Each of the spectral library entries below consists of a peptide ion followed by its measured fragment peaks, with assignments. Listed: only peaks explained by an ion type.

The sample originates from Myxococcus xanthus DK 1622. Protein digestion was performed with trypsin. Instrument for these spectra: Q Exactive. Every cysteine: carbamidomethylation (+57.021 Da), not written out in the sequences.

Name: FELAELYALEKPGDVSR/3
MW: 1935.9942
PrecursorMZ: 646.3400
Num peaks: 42
136.076 19 imm(Y)
157.134 15 internal LA-CO
173.092 6 internal AE-CO
175.119 20 y1
183.078 5 internal AE-H2O
185.129 22 internal LA
201.087 14 internal AE
215.139 19 internal EL-CO
235.107 7 internal YA
240.134 11 internal EK-H2O
243.133 14 internal EL
249.123 100 a2
258.144 4 internal EK
277.118 96 b2
314.171 37 internal ELA
348.193 9 internal LYA
361.220 24 y3
388.186 5 internal ELY-H2O
390.202 14 b3
406.197 4 internal ELY
427.256 7 internal LAEL
459.223 5 y4-NH3
477.235 14 internal AELY
500.775 7 y9 2+
536.294 13 y10 2+
617.826 16 y11 2+
630.320 76 y6
674.368 16 y12 2+
703.364 7 b6
729.887 4 y13-H2O 2+
730.385 4 y13-H2O 2+ 13C
738.888 19 y13 2+
758.416 29 y7
774.407 33 y14 2+
830.948 31 y15 2+
869.450 4 y8-H2O
887.457 36 y8
895.478 6 y16 2+
1000.542 26 y9
1071.581 31 y10
1234.639 20 y11
1347.723 6 y12
Match confidence: 0.99

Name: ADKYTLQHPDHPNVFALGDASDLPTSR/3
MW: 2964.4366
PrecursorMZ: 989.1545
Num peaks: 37
212.103 21 internal PN
244.130 7 internal DK
297.156 6 b3-H2O
311.171 9 internal PNV
350.145 9 internal HPD
443.225 6 y4-NH3
460.251 24 y4
478.230 19 b4
529.281 8 internal PNVFA
573.337 68 y5
579.278 16 b5
688.363 9 y6
692.358 7 b6
759.361 17 b13 2+
775.393 17 y7
808.891 21 b14 2+
820.423 15 b7
830.420 7 y16 2+
846.434 43 y8
882.432 21 b15 2+
917.945 25 b16 2+
957.480 44 b8
961.460 21 y9
974.491 18 b17 2+
1004.999 26 y19 2+
1018.478 100 y10
1073.530 6 y20 2+
1074.024 8 y20 2+ 13C
1129.035 7 y21-NH3 2+
1131.566 58 y11
1169.561 17 b10
1202.602 38 y12
1244.630 13 y23 2+
1306.622 41 b11
1349.666 46 y13
1448.744 16 y14
1659.817 27 y16
Match confidence: 0.99

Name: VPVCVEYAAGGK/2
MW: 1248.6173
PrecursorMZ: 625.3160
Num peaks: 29
101.108 2 imm(K)
102.056 3 imm(E)
129.102 25 y1-H2O
130.086 4 y1-NH3
133.043 3 imm(C(cam))
136.076 9 imm(Y)
147.113 8 y1
169.134 100 a2
186.123 3 y2-H2O
197.128 81 b2
204.134 7 y2
232.112 8 internal VC-CO
260.106 8 internal VC
261.156 20 y3
296.196 7 b3
332.192 11 y4
357.159 22 internal PVC
389.146 2 internal CVE
403.230 11 y5
456.228 11 b4
527.250 3 y10 2+
555.294 3 b5
566.294 17 y6
575.781 71 y11 2+
695.339 18 y7
794.403 23 y8
954.436 70 y9
1053.505 29 y10
1150.545 7 y11
Match confidence: 0.99